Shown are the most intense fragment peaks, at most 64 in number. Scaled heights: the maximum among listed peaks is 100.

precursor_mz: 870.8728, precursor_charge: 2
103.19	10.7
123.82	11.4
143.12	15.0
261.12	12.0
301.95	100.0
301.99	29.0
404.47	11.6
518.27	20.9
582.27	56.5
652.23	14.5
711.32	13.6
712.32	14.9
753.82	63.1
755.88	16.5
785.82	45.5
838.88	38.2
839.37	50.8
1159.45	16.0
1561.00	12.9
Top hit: GLPYM[Oxidation]EDHAEPYM[Oxidation]R (60%)
Observed mass: 1739.731 Da
Labelled peaks: 143.12 a2, 518.27 y4-CH4SO, 582.27 y4, 652.23 int. PYM[Oxidation]ED, 711.32 y5, 753.82 y12-CH4SO^2, 785.82 y12^2, 838.88 precursor-CH4SO^2, 1159.45 b10

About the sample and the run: Sample organism: Arabidopsis thaliana. The sample: strain: Columbia-0; genotype: wild type. The enzyme used for digestion was trypsin. Acquired on Q Exactive HF with HCD.